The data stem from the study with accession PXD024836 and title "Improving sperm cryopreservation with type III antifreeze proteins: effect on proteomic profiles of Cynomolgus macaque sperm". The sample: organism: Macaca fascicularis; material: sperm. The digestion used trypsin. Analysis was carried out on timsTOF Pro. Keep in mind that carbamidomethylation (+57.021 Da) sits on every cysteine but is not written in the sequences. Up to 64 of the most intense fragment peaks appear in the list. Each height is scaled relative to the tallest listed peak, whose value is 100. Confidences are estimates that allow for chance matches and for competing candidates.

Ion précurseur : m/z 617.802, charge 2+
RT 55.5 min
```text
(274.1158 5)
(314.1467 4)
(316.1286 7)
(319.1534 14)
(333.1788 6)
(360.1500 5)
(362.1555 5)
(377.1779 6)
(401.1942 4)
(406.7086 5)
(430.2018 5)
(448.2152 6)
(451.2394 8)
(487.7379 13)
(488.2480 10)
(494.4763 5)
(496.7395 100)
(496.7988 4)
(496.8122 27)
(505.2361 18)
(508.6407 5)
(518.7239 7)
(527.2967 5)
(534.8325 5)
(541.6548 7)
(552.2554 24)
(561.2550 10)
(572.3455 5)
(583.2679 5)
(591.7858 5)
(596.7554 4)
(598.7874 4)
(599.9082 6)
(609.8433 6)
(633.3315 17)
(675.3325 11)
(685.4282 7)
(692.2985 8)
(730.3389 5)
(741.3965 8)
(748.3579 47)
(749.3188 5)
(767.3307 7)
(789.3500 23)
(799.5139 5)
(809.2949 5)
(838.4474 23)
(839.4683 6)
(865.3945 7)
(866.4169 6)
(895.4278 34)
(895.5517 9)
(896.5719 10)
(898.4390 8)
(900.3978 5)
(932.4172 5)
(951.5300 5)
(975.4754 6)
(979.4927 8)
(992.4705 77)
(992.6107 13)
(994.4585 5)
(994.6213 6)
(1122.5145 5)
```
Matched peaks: y3 319.1534, y4 505.2361, y5 633.3315, y6 748.3579, y7 895.4278, y7 2+ 448.2152, y8 992.4705, y8 2+ 496.7395, y9 2+ 561.2550, y6-H2O 730.3389, y8-H2O 2+ 487.7379, y9-H2O 2+ 552.2554, b7-H2O 898.4390, internal PFD 360.1500, internal DKW 430.2018, internal PFDK 488.2480, internal PFDKWD 789.3500
Suggested sequence: LEPFDKWDGK (prob. 99%)
Modifications: none
Calculated monoisotopic mass: 1233.6030 Da
Explained intensity: 56%
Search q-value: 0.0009
Measured neutral mass: 1233.589 Da
Cleavage: one end was not made by the enzyme
Residues the ladder does not order: D8-K10